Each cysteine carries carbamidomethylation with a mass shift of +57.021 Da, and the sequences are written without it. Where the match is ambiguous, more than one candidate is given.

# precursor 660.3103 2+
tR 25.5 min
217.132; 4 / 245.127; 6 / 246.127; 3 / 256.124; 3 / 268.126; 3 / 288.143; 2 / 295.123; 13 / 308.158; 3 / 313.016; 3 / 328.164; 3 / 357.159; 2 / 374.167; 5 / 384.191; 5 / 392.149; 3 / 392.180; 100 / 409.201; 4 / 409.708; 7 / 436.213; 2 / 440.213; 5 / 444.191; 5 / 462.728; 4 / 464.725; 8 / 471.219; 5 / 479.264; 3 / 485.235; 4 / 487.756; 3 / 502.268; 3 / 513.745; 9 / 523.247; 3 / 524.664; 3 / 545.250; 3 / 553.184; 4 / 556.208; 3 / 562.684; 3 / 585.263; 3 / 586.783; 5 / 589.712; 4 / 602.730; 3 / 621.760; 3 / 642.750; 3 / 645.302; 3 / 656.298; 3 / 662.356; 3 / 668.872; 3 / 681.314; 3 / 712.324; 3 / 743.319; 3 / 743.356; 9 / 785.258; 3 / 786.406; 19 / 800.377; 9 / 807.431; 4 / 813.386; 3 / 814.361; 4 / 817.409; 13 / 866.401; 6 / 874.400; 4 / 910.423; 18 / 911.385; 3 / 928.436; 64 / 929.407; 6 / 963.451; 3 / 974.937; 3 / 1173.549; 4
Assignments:
392.180	y(3)
545.250	b(6)
743.356	b(8)
800.377	b(9)
928.436	b(10)
374.167	y(3)-H2O
440.213	b(5)-H2O
910.423	b(10)-H2O
217.132	int. PF-CO
245.127	int. PF
Leading candidate: TPASTSPTGQPFE
Match probability: 85%
Modifications: none
Chemical formula: C57H86N14O22
Theoretical neutral mass: 1318.6041 Da
Intensity explained: 49%
Bonds covered: 4 of 12
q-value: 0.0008
Taxon: Caulobacter vibrioides
Termini: one end was not made by the enzyme
Order not shown by the fragments: T1-S6, P7-T8, P11-E13

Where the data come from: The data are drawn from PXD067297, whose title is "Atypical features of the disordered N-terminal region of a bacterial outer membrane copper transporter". The origin of the sample is Caulobacter vibrioides NA1000. Sample conditions: strain: NA1000; medium: PYE. Protease for the digest: trypsin. Instrument for these spectra: timsTOF Pro.